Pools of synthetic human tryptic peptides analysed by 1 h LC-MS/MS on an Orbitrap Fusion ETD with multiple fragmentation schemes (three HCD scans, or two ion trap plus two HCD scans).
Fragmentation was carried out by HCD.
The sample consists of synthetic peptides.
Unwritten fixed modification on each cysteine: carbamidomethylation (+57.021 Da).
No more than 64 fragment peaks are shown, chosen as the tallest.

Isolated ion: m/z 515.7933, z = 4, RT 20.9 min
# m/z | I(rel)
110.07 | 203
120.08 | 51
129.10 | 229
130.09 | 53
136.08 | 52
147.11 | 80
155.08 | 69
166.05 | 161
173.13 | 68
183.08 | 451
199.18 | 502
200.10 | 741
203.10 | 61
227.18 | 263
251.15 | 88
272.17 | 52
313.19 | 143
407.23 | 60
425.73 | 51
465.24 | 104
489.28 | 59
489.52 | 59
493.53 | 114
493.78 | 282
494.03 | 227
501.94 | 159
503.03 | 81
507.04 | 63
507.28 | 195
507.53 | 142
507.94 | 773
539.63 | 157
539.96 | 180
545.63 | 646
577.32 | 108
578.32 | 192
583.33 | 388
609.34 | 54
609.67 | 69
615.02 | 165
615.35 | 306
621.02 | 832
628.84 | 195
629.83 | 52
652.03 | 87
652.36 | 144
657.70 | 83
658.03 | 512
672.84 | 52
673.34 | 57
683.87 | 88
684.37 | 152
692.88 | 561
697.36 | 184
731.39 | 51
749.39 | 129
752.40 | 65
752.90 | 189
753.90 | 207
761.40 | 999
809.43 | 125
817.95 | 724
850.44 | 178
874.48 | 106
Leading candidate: AQLIIHQRIHTGERPYK
Conf.: 0.99
Mods: none | Formula: C92H150N30O24 | Theoretical neutral mass: 2059.1439 Da | Mass error: +0.1 ppm | Intensity explained: 65% | Bonds covered: 9 of 16 | Precursor neutral mass: 2059.144 Da
Explained peaks:
H immonium	110.07
y1-H2O	129.10
y1-NH3	130.09
Y immonium	136.08
y1	147.11
b2-NH3	183.08
int LI-CO	199.18
b2	200.10
int LI	227.18
int IH	251.15
b3	313.19
y3	407.23
y7^2+	425.73
y12^3+	507.94
y13^3+	545.63
y14^3+	583.33
y15^3+	621.02
y11-H2O^2+	683.87
y11-NH3^2+	684.37
y11^2+	692.88
y6-H2O	731.39
y6	749.39
y12-H2O^2+	752.40
y12-NH3^2+	752.90
y12^2+	761.40
y13-NH3^2+	809.43
y13^2+	817.95
y7	850.44
y14^2+	874.48